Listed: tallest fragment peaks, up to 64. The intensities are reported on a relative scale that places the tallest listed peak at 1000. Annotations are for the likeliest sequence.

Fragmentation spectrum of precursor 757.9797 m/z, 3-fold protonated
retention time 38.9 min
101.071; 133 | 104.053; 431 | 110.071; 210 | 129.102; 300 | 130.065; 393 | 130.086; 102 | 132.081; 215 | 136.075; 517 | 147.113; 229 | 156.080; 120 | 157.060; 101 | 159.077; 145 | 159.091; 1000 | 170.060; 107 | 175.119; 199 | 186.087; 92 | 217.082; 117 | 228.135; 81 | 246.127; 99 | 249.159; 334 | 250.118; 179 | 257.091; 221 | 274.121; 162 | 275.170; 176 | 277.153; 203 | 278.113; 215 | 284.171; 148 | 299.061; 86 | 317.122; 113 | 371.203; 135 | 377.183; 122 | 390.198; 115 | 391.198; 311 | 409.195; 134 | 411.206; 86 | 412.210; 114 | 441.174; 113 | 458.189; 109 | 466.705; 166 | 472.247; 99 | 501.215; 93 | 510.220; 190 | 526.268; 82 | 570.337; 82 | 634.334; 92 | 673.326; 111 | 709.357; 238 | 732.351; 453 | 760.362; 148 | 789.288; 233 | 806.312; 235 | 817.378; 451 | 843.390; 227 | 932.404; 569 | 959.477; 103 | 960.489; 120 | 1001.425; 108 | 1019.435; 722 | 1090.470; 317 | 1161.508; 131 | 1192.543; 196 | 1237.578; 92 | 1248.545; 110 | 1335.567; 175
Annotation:
| m/z | ion |
|---|---|
| 147.113 | y1 |
| 284.171 | y2 |
| 371.203 | y3 |
| 472.247 | y4 |
| 673.326 | y6 |
| 760.362 | y7 |
| 817.378 | y8 |
| 409.195 | y8^2 |
| 932.404 | y9 |
| 466.705 | y9^2 |
| 1019.435 | y10 |
| 510.220 | y10^2 |
| 1090.470 | y11 |
| 1161.508 | y12 |
| 1248.545 | y13 |
| 1335.567 | y14 |
| 274.121 | b2 |
| 806.312 | b7 |
| 129.102 | y1-H2O |
| 130.086 | y1-NH3 |
| 458.189 | y9-NH3^2 |
| 1001.425 | y10-H2O |
| 501.215 | y10-H2O^2 |
| 789.288 | b7-NH3 |
| 159.077 | internal-SA |
| 186.087 | internal-NA |
| 217.082 | internal-SE |
| 104.053 | imm M |
| 110.071 | imm H |
| 159.091 | imm W |
Peptide: WSSEMNAMSSAASN(deam)GSSNTSHK - firm
Monoisotopic mass: 2270.9168 Da
Precursor mass error: +0.2 ppm
Explained intensity: 54%
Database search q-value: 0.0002
Order taken from the database: W1-S2, S3-A7, S17-N18

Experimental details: The sample was obtained from Drosophila melanogaster. Digestion enzyme: trypsin. Fragment spectra were generated by HCD and measured on Q Exactive.